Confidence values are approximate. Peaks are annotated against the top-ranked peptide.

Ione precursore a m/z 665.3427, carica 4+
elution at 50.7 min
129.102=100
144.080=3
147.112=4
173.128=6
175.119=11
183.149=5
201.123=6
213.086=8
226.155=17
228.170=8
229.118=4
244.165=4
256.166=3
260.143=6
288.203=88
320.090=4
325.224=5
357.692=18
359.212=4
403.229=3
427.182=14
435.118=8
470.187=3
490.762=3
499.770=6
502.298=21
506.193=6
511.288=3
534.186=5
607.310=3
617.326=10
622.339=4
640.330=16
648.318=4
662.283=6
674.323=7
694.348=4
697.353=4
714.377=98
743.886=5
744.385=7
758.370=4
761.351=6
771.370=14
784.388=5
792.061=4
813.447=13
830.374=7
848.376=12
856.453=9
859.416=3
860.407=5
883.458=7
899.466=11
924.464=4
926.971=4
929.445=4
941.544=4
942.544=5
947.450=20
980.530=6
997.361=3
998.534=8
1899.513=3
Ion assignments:
y_1+	175.119
y_2+	288.203
y_3+	403.229
y_4+	502.298
y_5+	617.326
y_6+	714.377
y_6++	357.692
y_7+	813.447
y_8+	941.544
y_12++	694.348
y_13++	743.886
y_15++	856.453
y_21+++	792.061
b_2+	228.170
b_6+	662.283
b_7+	761.351
b_8+	848.376
b_9+	947.450
b_16++	859.416
y_6-NH3+	697.353
b_8-CH4SO+	784.388
b_8-H2O+	830.374
b_9-H2O+	929.445
int VE-CO	201.123
int PD	213.086
int PK	226.155
int VE	229.118
int MK	260.143
int GDM(+15.99)	320.090
int VPK	325.224
int MKV	359.212
int PDVD	427.182
int GDM(+15.99)D	435.118
int PKVEG	511.288
int PKVEGE	640.330
y_13++ isotope	744.385
y_8+ isotope	942.544
Candidate sequences:
* VKGDM(+15.99)DVSVPKVEGEMKVPDVDIR	0.98
Mods: oxidation on M5
Formula: C113H192N30O39S2
Calculated mass: 2657.3404 Da
Precursor error: +0.5 ppm
Matched intensity: 66%
Backbone bonds with an ion: 16 of 23
Source protein: Neuroblast differentiation-associated protein AHNAK (AHNAK, Q09666)
Species: Homo sapiens

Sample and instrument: Species: Homo sapiens. The digesting enzyme was trypsin. How were the ions fragmented? By HCD.